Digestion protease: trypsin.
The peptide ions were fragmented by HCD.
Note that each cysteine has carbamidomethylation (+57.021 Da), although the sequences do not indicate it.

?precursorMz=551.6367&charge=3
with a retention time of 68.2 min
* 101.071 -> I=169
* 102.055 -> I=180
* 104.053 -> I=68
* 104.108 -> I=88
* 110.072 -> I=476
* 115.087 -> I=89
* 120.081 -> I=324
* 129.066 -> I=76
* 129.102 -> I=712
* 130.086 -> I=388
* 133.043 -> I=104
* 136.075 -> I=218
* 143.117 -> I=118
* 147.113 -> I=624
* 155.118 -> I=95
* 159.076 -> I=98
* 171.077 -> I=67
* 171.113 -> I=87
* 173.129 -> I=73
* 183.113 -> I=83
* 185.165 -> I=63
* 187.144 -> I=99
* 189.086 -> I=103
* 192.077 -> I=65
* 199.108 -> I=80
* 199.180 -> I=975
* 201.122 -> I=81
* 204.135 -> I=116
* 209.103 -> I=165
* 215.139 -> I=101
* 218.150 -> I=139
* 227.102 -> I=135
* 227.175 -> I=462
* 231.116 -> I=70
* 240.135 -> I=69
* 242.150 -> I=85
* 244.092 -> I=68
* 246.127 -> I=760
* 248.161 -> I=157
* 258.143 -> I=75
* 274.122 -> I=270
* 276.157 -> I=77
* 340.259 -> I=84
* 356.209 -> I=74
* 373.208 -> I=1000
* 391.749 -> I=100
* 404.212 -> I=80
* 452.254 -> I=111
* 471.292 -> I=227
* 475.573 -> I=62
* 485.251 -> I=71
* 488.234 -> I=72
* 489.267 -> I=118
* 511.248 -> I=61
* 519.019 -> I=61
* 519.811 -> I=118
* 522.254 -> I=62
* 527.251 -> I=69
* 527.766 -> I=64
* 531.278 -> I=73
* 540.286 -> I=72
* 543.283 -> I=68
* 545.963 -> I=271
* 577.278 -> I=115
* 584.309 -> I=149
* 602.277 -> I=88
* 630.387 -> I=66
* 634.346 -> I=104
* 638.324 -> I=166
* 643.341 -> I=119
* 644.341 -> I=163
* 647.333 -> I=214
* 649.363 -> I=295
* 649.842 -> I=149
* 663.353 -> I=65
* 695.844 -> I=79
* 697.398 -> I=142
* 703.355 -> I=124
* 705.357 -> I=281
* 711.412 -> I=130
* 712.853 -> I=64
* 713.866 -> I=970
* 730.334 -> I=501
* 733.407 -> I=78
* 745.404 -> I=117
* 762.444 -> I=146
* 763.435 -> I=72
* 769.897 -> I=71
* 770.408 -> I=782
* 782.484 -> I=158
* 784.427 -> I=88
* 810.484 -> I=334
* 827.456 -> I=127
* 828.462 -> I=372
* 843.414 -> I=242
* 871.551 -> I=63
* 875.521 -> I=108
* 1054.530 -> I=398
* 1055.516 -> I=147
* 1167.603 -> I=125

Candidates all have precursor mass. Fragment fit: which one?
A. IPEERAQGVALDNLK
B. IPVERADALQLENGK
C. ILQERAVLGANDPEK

C

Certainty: secure, 99%
Fragment assignments: y1 (147.11); y2 (276.16); y3 (373.21); y4 (488.23); y5 (602.28); y7 (730.33); y8 (843.41); y12(2+) (649.84); y13(2+) (713.87); y14(2+) (770.41); b2 (227.18); b6 (711.41); b6(2+) (356.21); b7 (810.48); y1-18 (129.10); y1-17 (130.09); y2-18 (258.14); y13-17(2+) (705.36); a2 (199.18); a7 (782.48); precursor-17(3+) (545.96); internal GA (129.07); internal AV-28 (143.12); internal AV (171.11); internal PE-28 (199.11); internal PE (227.10); internal LQ (242.15); imm. Q (101.07); imm. E (102.06)